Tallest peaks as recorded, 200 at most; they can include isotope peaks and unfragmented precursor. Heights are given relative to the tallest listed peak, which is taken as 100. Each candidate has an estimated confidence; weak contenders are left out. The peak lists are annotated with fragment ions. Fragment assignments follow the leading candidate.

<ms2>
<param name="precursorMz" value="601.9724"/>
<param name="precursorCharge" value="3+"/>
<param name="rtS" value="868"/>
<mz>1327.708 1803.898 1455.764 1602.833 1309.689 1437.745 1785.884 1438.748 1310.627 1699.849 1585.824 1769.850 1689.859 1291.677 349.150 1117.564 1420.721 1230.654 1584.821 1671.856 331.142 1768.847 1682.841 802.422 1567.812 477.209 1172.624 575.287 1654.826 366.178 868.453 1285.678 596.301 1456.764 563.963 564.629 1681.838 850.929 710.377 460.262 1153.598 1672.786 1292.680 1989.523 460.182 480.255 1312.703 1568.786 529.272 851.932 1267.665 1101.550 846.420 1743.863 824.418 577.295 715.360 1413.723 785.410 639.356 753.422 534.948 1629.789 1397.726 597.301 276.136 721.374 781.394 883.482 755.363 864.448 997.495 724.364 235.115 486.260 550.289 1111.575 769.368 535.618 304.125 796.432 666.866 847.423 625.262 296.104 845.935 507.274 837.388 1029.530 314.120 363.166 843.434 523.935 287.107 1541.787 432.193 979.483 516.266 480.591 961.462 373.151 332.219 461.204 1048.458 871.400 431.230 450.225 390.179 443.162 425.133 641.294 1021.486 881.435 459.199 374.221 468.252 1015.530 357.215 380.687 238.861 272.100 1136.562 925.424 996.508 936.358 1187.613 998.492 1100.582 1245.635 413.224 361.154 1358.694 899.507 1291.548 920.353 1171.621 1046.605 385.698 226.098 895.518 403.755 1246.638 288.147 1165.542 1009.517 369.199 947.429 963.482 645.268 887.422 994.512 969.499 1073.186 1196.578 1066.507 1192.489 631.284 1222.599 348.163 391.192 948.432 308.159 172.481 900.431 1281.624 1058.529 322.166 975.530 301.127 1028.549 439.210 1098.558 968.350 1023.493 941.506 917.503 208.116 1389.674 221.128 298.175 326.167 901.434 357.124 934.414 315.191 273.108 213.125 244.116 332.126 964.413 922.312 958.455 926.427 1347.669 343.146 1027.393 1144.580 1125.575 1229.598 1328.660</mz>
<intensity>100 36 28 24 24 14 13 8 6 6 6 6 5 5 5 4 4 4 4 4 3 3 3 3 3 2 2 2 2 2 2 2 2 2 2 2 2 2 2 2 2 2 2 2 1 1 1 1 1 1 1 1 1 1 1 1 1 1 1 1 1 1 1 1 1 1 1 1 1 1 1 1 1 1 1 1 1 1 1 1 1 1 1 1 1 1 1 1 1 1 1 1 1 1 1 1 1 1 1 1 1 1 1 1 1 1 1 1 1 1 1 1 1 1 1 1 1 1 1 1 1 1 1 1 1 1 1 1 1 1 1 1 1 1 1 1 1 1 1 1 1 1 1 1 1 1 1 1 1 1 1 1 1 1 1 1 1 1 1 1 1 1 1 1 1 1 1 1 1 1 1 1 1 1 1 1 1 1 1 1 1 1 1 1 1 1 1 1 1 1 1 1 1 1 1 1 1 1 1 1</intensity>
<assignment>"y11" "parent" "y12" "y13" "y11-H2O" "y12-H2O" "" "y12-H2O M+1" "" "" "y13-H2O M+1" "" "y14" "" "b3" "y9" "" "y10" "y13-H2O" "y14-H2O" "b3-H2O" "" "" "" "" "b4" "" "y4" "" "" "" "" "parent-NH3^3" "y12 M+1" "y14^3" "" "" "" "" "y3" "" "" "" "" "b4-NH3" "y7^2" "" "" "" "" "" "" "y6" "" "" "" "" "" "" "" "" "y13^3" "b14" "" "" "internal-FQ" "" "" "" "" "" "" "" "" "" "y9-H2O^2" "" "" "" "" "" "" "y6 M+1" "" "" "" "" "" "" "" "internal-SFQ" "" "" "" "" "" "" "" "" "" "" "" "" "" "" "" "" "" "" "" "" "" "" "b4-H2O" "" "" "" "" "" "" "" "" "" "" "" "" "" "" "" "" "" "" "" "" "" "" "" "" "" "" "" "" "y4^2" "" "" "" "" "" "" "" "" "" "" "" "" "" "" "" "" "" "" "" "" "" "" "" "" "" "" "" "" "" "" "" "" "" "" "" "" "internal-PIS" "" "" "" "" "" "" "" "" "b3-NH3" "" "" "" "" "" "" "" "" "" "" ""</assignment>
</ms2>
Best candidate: NSFQPISALRDDERR, confident, 99%
PTMs: none | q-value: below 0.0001 | From protein: RNA-binding protein 10 (Rbm10, Q99KG3) | Residues: 671-685 | Organism: Mus musculus | Precursor neutral mass: 1802.895 Da | Order not fixed by the main ion series: S7-A8, R10-D11, E13-R14

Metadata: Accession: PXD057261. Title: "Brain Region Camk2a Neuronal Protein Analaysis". Sample species: Mus musculus. Sample conditions: extract: BONCAT-labelled protein enrichment (DBCO beads). Protease: trypsin. The spectra were recorded on timsTOF Pro.